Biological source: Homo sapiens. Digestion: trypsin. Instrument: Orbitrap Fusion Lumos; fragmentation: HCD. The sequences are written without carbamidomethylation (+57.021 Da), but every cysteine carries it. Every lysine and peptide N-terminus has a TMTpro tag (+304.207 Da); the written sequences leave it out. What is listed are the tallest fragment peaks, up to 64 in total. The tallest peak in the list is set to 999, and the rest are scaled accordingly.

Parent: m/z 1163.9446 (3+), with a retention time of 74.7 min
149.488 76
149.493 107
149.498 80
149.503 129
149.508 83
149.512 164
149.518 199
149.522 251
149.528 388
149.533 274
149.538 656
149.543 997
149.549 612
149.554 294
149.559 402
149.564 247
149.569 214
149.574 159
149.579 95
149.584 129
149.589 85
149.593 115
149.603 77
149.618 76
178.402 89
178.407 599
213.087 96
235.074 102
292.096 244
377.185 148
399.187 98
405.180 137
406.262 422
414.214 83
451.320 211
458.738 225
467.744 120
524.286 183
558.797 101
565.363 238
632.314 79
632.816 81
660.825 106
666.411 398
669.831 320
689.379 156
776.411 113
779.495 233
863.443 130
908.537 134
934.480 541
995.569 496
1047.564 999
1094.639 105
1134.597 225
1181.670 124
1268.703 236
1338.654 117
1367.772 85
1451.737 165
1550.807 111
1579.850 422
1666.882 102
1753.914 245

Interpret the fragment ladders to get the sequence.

In neutral form, the 3+ precursor at m/z 1163.9446 has a mass of 3488.812 Da.

y fragments, read from the C-terminus, starting with one water and one proton (19.018):
y1 451.320: +432.302 = K(+304.21)
y2 565.363: +114.043 = N
y3 666.411: +101.048 = T
y4 779.495: +113.084 = L/I
y5 908.537: +129.042 = E
y6 995.569: +87.032 = S
y7 1094.639: +99.070 = V
y8 1181.670: +87.031 = S
y9 1268.703: +87.033 = S
y10 1367.772: +99.069 = V
y12 1579.850: +212.078 = a mass that would fit D + P
y13 1666.882: +87.032 = S
y14 1753.914: +87.032 = S
Step from the final y ion to the whole peptide (MH+): 1735.91 = a gap, left open

The b ladder begins at 1.007 (a proton) and is read from the N-terminus:
b1 406.262: +405.255 = T with the terminal +304.21
b 689.379: +283.117 = a mass that would fit P + W
b 776.411: +87.032 = S
b 863.443: +87.032 = S
b 934.480: +71.037 = A
b 1047.564: +113.084 = L/I
b 1134.597: +87.033 = S
b 1338.654: +204.057 = a mass that would fit G + M(+15.99)
b 1451.737: +113.083 = L/I
b 1550.807: +99.070 = V

From b 1550.807, y 1753.914 and the neutral mass: 186.11 = a mass that would fit S + V

Combined: T[gap 283.117]SSALS[gap 204.057]LV[gap 186.11]SS[gap 212.078]VSSVSELTNK. These steps give only the mass of each gap. L = Leu or Ile.

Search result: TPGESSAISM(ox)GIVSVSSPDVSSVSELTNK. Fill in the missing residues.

Gap 283.117 -> PGE (283.117)
Gap 204.057 -> M(ox)G (204.057)
Gap 186.11 -> SV (186.100)
Gap 212.078 -> PD (212.080)
Total: 3488.805 Da calculated, 3488.812 Da from the precursor.

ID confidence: high, 99%
Ions assigned:
mz,ion
213.087,int PD
235.074,int SM(ox)
292.096,int SM(ox)G
399.187,int SPDV
405.180,int ISM(ox)G
406.262,b1
451.320,y1
565.363,y2
666.411,y3
689.379,b4
776.411,b5
779.495,y4
863.443,b6
908.537,y5
934.480,b7
995.569,y6
1047.564,b8
1094.639,y7
1134.597,b9
1181.670,y8
1268.703,y9
1338.654,b11
1367.772,y10
1451.737,b12
1550.807,b13
1579.850,y12
1666.882,y13
1753.914,y14